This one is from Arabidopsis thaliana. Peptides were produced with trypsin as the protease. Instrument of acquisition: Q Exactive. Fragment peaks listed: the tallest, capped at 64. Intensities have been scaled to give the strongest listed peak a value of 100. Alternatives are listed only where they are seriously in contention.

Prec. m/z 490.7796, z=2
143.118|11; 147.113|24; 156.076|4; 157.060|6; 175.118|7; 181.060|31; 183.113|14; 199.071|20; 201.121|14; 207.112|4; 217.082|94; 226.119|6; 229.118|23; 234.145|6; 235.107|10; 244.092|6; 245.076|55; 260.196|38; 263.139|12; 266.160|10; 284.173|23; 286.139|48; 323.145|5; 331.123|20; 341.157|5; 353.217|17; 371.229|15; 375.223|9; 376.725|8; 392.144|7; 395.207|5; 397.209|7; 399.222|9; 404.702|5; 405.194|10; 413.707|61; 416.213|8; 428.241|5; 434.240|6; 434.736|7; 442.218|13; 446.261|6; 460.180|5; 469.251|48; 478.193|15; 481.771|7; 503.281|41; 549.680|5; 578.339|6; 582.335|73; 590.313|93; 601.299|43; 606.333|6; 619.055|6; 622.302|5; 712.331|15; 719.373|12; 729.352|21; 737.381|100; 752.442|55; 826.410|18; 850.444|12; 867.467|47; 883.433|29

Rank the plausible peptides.
#1 LDGLLGQHK | firm

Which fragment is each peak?
y5 582.34
y7 752.44
y4 469.25
b3 286.14
y8 867.47
y1 147.11
y2 284.17
b2 229.12
a4 371.23
a2 201.12
y8-NH3 850.44
y2-H2O 266.16
b4 399.22
y7(2+) 376.73
precursor-H2O(2+) 481.77
y8(2+) 434.24
GQH internal 323.15
y3-NH3 395.21

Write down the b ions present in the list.
b2, b3 and b4.

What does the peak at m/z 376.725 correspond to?
At m/z 376.725: y7(2+), corresponding to the last 7 residues (GLLGQHK), charge 2+.